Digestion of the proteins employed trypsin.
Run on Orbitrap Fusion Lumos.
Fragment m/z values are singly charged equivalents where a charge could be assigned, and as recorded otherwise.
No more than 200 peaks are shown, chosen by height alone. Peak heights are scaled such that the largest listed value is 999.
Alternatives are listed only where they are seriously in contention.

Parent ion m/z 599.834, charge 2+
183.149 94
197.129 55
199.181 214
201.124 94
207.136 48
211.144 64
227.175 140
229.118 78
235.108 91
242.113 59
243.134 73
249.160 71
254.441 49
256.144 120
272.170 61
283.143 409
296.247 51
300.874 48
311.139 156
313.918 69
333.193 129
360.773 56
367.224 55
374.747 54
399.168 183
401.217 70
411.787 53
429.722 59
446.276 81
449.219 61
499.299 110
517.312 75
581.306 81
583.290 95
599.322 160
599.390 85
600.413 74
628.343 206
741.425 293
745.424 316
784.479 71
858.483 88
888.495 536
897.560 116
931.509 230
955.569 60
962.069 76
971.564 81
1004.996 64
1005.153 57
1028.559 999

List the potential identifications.
GIPWDLALWK
Probability correct: 99%

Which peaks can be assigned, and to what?
y_2	333.193
PWD internal	399.168
y_3	446.276
y_4-H2O	499.299
y_4	517.312
PWDLA internal	583.290
y_6	745.424
y_7	931.509
y_8	1028.559